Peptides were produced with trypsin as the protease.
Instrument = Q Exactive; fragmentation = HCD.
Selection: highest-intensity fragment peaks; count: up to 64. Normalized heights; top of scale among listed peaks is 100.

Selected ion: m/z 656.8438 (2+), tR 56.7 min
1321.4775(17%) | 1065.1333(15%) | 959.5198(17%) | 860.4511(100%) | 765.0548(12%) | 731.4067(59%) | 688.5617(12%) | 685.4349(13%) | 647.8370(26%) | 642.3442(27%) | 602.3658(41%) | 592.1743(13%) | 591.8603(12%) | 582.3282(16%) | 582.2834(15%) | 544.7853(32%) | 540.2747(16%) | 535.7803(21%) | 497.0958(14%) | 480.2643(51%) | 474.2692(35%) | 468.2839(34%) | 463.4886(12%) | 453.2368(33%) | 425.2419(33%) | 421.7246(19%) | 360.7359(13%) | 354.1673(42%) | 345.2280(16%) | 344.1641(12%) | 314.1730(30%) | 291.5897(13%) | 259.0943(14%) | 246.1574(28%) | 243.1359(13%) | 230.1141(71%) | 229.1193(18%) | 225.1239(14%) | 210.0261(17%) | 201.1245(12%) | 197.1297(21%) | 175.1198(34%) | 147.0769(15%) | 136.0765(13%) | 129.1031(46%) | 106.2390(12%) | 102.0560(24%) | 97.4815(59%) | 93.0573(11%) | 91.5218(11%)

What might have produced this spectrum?
[-17.0265]-QIEVEEKEVAR [99%]

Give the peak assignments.
102.0560 E immonium | 175.1198 y1 | 197.1297 a2 | 201.1245 internal EV-CO | 225.1239 b2 | 229.1193 internal EV | 243.1359 internal IE | 246.1574 y2 | 259.0943 internal EE | 345.2280 y3 | 354.1673 b3 | 421.7246 y7-H2O++ | 425.2419 a4 | 453.2368 b4 | 474.2692 y4 | 480.2643 y8++ | 535.7803 y9-H2O++ | 544.7853 y9++ | 582.2834 b5 | 602.3658 y5 | 647.8370 prec-H2O++ | 731.4067 y6 | 860.4511 y7 | 959.5198 y8

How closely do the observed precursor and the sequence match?
theoretical_mz=656.8408; error=+4.6 ppm.

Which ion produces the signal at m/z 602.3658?
m/z 602.3658, ion y5, the last 5 residues (KEVAR), charge 1+.

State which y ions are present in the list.
y1, y2, y3, y4, y5, y6, y7, y8 and y9.

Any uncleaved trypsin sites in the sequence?
The peptide has 1, after K7.